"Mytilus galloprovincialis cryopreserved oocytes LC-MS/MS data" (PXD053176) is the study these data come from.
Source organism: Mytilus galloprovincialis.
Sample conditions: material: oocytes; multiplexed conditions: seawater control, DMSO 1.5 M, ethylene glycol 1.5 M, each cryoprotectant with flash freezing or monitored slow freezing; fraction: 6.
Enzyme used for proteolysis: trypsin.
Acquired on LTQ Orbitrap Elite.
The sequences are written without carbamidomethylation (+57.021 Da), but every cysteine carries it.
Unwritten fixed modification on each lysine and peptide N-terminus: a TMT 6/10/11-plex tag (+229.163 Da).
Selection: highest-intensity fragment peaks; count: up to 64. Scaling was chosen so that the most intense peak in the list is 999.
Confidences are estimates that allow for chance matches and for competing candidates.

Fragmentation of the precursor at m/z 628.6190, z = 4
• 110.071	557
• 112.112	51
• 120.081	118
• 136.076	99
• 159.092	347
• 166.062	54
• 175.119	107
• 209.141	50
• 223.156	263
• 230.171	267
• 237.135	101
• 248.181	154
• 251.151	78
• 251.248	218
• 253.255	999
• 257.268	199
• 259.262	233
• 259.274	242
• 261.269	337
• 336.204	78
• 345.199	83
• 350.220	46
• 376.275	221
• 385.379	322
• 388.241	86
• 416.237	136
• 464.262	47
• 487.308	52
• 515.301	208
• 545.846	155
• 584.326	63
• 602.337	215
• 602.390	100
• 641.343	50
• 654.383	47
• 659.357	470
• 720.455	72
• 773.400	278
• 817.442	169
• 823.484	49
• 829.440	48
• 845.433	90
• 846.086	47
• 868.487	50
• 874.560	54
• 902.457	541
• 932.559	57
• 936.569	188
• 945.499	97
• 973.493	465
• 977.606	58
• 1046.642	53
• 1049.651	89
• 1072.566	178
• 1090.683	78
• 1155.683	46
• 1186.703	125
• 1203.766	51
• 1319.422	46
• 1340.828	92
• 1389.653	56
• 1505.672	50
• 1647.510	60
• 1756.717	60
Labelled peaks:
376.275: y1+ +K
977.606: y4+ +EKD
1090.683: y5+ +I
545.846: y5++
1203.766: y6+ +I
602.390: y6++
1340.828: y7+ +H
720.455: y8++ +V
345.199: b1+ +D
416.237: b2+ +A
515.301: b3+ +V
602.337: b4+ +S
659.357: b5+ +G
845.433: b6+ +W
902.457: b7+ +G
973.493: b8+ +A
1072.566: b9+ +V
584.326: b4-H2O+
641.343: b5-H2O+
388.241: a2+
487.308: a3+
817.442: a6+
945.499: a8+
209.141: int. VH-CO
223.156: int. HI-CO
237.135: int. VH
251.151: int. HI
336.204: int. VVH
350.220: int. VHI
110.071: immonium H
159.092: immonium W
230.171: whole tag
Candidates:
1. DAVSGWGAVVHIIEKDK | 99%
Chemical formula: C106[13C]12H190N25[15N]3O31 | Theoretical neutral mass: 2510.4465 Da | Explained intensity: 55% | Cleavages seen: 14 of 16 | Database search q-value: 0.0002 | Protein: Proteasome subunit beta (MGAL_10B071160, A0A8B6BEW3) | Location: 178-194 | Precursor neutral mass: 2510.447 Da